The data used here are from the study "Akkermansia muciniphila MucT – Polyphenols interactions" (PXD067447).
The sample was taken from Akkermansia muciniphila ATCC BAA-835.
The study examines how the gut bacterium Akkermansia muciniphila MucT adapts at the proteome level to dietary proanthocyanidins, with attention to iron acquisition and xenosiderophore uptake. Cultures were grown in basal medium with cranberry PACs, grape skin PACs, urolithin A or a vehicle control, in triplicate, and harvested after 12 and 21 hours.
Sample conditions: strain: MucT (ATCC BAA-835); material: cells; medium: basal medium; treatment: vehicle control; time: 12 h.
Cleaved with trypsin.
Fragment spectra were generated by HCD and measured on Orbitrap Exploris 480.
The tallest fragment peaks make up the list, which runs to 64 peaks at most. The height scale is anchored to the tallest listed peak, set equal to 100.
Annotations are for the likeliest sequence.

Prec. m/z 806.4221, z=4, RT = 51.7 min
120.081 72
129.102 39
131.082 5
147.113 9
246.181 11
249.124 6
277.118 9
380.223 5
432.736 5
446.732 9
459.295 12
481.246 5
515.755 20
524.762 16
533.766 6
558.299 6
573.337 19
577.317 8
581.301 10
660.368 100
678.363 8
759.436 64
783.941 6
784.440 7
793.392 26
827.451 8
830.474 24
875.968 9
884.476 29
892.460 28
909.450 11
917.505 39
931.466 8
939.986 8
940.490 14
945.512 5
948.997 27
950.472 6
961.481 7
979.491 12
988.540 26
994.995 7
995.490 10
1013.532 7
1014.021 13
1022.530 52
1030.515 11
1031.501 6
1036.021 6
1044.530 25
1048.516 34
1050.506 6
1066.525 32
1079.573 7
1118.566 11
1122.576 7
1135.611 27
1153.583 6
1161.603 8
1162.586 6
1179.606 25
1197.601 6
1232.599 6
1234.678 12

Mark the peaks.
147.113 [y_1], 246.181 [y_2], 459.295 [y_5], 573.337 [y_6], 660.368 [y_7], 759.436 [y_8], 380.223 [y_8²⁺], 830.474 [y_9], 917.505 [y_10], 988.540 [y_11], 1135.611 [y_12], 1234.678 [y_13], 783.941 [y_16²⁺], 827.451 [y_17²⁺], 884.476 [y_18²⁺], 948.997 [y_19²⁺], 1022.530 [y_20²⁺], 577.317 [b_5], 678.363 [b_6], 793.392 [b_7], 892.460 [b_8], 446.732 [b_8²⁺], 979.491 [b_9], 1066.525 [b_10], 533.766 [b_10²⁺], 1179.606 [b_11], 994.995 [b_18²⁺], 1044.530 [b_19²⁺], 1153.583 [b_21²⁺], 129.102 [y_1-H2O], 875.968 [y_18-NH3²⁺], 939.986 [y_19-H2O²⁺], 940.490 [y_19-NH3²⁺], 1013.532 [y_20-H2O²⁺], 1014.021 [y_20-NH3²⁺], 961.481 [b_9-H2O], 481.246 [b_9-H2O²⁺], 1048.516 [b_10-H2O], 524.762 [b_10-H2O²⁺], 1161.603 [b_11-H2O], 1162.586 [b_11-NH3], 581.301 [b_11-H2O²⁺], 1036.021 [b_19-NH3²⁺], 249.124 [int FE-CO], 277.118 [int FE], 120.081 [immonium F], 784.440 [y_16²⁺ iso1], 995.490 [b_18²⁺ iso1]

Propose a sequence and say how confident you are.
FGMKLTDVSSIFENSGFKVFASAVSNGGVVK (0.99)

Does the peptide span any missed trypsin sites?
2 altogether: after K4 and K18.

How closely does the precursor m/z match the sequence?
The calculated m/z equals 806.4180; accordingly, the error equals +5.0 ppm.

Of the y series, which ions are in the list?
y1, y2, y5, y6, y7, y8, y9, y10, y11, y12, y13, y16, y17, y18, y19 and y20.